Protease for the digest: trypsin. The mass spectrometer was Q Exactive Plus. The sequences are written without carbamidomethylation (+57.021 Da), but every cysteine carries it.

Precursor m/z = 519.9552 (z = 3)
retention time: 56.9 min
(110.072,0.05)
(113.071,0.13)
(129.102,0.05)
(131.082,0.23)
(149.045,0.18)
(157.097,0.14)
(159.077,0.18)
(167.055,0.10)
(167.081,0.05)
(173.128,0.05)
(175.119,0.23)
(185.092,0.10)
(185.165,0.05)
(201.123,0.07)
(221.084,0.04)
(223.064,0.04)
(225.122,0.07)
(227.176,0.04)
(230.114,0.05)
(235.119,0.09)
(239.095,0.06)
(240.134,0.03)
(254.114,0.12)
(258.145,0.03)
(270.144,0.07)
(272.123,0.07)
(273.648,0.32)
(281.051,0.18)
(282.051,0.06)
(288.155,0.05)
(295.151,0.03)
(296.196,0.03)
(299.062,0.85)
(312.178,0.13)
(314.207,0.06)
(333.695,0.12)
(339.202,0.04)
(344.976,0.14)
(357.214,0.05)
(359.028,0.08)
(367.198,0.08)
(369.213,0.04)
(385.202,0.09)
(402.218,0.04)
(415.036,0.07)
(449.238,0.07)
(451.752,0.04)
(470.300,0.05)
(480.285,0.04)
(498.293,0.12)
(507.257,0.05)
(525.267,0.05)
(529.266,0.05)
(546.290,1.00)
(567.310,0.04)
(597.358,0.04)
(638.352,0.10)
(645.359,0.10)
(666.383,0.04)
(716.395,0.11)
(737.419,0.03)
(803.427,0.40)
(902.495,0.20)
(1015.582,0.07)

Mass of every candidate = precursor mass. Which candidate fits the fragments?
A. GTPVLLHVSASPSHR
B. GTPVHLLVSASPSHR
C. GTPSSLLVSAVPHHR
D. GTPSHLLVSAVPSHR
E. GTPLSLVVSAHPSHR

Option C. Matched b and y ions per candidate: 3 for A, 3 for B, 14 for C, 3 for D and 4 for E.

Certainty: 0.99
Marked peaks: 110.07 [imm. H] | 131.08 [a2] | 157.10 [int. PS-CO] | 159.08 [b2] | 167.08 [int. PS-H2O] | 173.13 [int. SL-CO] | 175.12 [y1] | 185.09 [int. PS] | 201.12 [int. SL] | 225.12 [y3++] | 227.18 [int. LL] | 235.12 [int. PH] | 240.13 [int. VSA-H2O] | 254.11 [int. PSS-H2O] | 258.15 [int. VSA] | 270.14 [int. SSL-H2O] | 272.12 [int. PSS] | 273.65 [y4++] | 288.16 [int. SSL] | 295.15 [y2-NH3] | 296.20 [int. SLL-H2O] | 312.18 [y2] | 314.21 [int. SLL] | 357.21 [int. VSAV] | 402.22 [y7++] | 449.24 [y3] | 451.75 [y8++] | 498.29 [int. PSSLL] | 525.27 [b6-H2O] | 529.27 [y4-NH3] | 546.29 [y4] | 597.36 [int. PSSLLV] | 638.35 [b7-H2O] | 645.36 [y5] | 716.40 [y6] | 737.42 [b8-H2O] | 803.43 [y7] | 902.50 [y8] | 1015.58 [y9]